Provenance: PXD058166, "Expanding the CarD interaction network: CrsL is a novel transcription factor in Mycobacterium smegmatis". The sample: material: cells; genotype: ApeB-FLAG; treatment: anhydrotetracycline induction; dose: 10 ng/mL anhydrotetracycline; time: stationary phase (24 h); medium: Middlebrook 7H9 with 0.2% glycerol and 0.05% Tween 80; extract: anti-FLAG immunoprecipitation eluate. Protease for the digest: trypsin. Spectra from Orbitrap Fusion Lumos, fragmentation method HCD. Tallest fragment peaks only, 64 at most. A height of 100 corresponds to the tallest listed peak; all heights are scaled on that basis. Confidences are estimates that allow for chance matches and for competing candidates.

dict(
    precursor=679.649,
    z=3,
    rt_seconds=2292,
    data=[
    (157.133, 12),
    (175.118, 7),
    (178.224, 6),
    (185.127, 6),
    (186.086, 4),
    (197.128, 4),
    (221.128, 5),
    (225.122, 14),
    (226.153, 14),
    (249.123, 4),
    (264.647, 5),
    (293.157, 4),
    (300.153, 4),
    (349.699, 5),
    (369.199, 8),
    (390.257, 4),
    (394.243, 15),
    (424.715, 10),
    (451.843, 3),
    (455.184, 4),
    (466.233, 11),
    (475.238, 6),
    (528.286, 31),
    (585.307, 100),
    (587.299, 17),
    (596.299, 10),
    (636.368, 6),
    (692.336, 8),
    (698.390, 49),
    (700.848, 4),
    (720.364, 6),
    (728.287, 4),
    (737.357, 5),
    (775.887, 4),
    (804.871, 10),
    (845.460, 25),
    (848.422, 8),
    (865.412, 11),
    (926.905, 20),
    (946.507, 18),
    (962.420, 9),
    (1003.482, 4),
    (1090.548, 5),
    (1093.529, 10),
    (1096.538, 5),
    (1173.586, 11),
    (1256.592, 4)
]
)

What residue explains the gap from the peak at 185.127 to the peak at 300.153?
The observed gap, 115.026, agrees with the residue mass of aspartate (D), 115.027.

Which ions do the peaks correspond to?
157.133 [a(2)] | 175.118 [y(1)] | 185.127 [b(2)] | 300.153 [b(3)] | 737.357 [y(6)] | 804.871 [y(14)++] | 865.412 [y(7)] | 926.905 [y(16)++] | 962.420 [y(17)++] | 1093.529 [y(9)] | 1256.592 [y(10)]

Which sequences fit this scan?
LADETGGHYLDQFTNAER (99%)

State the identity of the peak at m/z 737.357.
The peak at m/z 737.357 is assigned to y(6), which represents the last 6 residues (FTNAER), charge 1+.

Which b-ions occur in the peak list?
b2 and b3.

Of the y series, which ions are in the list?
y1, y6, y7, y9, y10, y14, y16 and y17.